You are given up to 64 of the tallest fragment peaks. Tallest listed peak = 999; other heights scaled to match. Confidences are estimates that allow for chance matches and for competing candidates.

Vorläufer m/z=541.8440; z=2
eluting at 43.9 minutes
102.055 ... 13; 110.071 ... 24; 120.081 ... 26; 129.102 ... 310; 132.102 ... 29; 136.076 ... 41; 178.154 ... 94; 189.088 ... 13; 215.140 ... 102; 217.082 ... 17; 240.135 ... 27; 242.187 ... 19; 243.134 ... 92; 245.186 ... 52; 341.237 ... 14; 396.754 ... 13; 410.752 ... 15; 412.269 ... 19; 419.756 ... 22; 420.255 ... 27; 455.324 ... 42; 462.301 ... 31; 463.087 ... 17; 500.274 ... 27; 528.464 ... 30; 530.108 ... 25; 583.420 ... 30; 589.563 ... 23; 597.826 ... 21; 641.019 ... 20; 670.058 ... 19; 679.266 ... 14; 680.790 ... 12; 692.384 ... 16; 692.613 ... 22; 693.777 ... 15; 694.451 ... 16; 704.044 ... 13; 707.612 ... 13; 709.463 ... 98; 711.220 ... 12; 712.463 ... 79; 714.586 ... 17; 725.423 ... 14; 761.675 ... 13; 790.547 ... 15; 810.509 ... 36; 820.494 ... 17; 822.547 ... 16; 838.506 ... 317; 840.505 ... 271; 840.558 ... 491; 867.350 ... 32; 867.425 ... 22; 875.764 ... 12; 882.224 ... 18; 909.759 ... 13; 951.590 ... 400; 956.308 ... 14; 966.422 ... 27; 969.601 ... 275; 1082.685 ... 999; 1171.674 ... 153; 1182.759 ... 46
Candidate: IEKEKPLLI (confidence 0.99)
Mods: none; Elemental formula: C51H91N11O14; Theoretical neutral mass: 1081.6747 Da; Precursor error: -1.2 ppm; Bonds covered: 8 of 8; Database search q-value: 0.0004; Organism: Homo sapiens; Order not fixed by the main ion series: none
Fragment matches:
prec 1082.685
y7 840.558
b8 951.590
b7 838.506
y8 969.601
a2 215.140
b2 243.134
y6 712.463
y2 245.186
y4 455.324
a7 810.509
y5 583.420
y1 132.102
b4 500.274
b7^2 419.756
y7-17^2 412.269
b7-18 820.494
y7-18 822.547
y6-18 694.451
b7-18^2 410.752
b6 725.423
immonium E 102.055

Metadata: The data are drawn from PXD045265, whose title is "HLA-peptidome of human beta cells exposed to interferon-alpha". The sample was taken from Homo sapiens. Data were acquired on peptides that had not been treated with a protease. Acquisition was done on Q Exactive HF.